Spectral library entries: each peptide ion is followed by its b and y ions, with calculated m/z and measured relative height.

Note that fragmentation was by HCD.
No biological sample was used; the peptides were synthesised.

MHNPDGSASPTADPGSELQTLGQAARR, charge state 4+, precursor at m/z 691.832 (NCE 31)
[175.119]=17 y1
[269.107]=109 b2
[370.145]=4 b7(2+)
[383.150]=93 b3
[405.664]=15 b8(2+)
[449.180]=27 b9(2+)
[480.202]=11 b4
[495.271]=103 y14(3+)
[497.706]=4 b10(2+)
[500.786]=4 y9(2+)
[533.613]=7 y15(3+)
[548.230]=7 b11(2+)
[557.328]=17 y10(2+)
[595.229]=16 b5
[621.849]=11 y11(2+)
[623.326]=203 y18(3+)
[652.251]=11 b6
[665.365]=20 y12(2+)
[693.876]=63 y13(2+)
[739.283]=48 b7
[742.402]=999 y14(2+)
[799.916]=145 y15(2+)
[810.320]=85 b8
[835.434]=127 y16(2+)
[885.958]=111 y17(2+)
[897.352]=112 b9
[934.485]=276 y18(2+)
[978.001]=33 y19(2+)
[1013.519]=4 y20(2+)
[1166.490]=3 b12
[1281.516]=11 b13

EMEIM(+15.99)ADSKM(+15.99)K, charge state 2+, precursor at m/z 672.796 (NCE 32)
[147.113]=713 y1
[261.090]=901 b2
[294.148]=381 y2
[390.133]=966 b3
[421.691]=182 y7(2+)
[478.233]=270 y8(2+)
[509.275]=600 y4
[608.275]=357 y10(2+)
[624.302]=419 y5
[695.339]=999 y6
[842.375]=755 y7
[955.459]=668 y8
[1084.501]=497 y9

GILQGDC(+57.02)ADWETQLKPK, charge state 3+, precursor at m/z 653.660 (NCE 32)
[147.113]=165 y1
[171.113]=562 b2
[244.166]=789 y2
[284.197]=97 b3
[372.261]=291 y3
[485.345]=159 y4
[613.403]=101 y5
[688.337]=217 y11(2+)
[714.451]=277 y6
[774.362]=999 y13(2+)
[838.391]=170 y14(2+)
[843.493]=322 y7
[894.933]=265 y15(2+)
[1029.573]=350 y8
[1144.600]=285 y9
[1215.637]=185 y10

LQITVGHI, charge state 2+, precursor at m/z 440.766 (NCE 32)
[132.102]=56 y1
[242.150]=999 b2
[263.653]=54 y5(2+)
[269.161]=665 y2
[326.182]=859 y3
[355.234]=35 b3
[375.219]=276 b7(2+)
[425.251]=377 y4
[526.298]=735 y5
[639.382]=818 y6
[749.430]=63 b7
[767.441]=92 y7

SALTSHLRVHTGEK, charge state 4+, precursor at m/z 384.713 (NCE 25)
[147.113]=177 y1
[159.076]=317 b2
[276.155]=15 y2
[276.156]=15 y7(3+)
[286.145]=31 y5(2+)
[333.177]=44 y3
[359.537]=127 y9(3+)
[388.548]=175 y10(3+)
[413.730]=22 y7(2+)
[422.230]=553 y11(3+)
[434.225]=64 y4
[459.925]=954 y12(3+)
[463.913]=14 b13(3+)
[470.272]=169 y8(2+)
[483.604]=150 y13(3+)
[538.802]=193 y9(2+)
[551.809]=28 b10(2+)
[571.283]=31 y5
[582.318]=773 y10(2+)
[602.333]=16 b11(2+)
[632.841]=999 y11(2+)
[689.383]=33 y12(2+)

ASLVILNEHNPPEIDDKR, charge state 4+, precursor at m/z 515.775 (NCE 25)
[159.076]=151 b2
[175.119]=53 y1
[272.160]=74 b3
[303.214]=120 y2
[323.680]=62 y5(2+)
[371.229]=71 b4
[485.254]=185 y8(2+)
[488.567]=114 y12(3+)
[526.262]=392 y13(3+)
[533.268]=68 y4
[542.275]=71 y9(2+)
[563.957]=999 y14(3+)
[596.979]=673 y15(3+)
[610.805]=87 y10(2+)
[634.674]=166 y16(3+)
[643.349]=79 b12(2+)
[646.352]=65 y5
[663.685]=53 y17(3+)
[675.326]=82 y11(2+)
[732.347]=231 y12(2+)
[788.889]=482 y13(2+)
[845.431]=339 y14(2+)
[872.447]=47 y7
[969.500]=60 y8

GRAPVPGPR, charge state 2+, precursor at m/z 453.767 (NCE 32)
[175.119]=271 y1
[213.627]=44 y4(2+)
[214.130]=413 b2
[272.172]=54 y2
[285.167]=161 b3
[289.674]=27 b6(2+)
[311.687]=93 y6(2+)
[318.185]=21 b7(2+)
[329.193]=50 y3
[347.206]=68 y7(2+)
[382.220]=19 b4
[425.256]=67 y8(2+)
[426.246]=942 y4
[481.288]=976 b5
[525.314]=94 y5
[578.341]=21 b6
[622.367]=999 y6
[635.362]=459 b7
[693.404]=843 y7
[732.415]=91 b8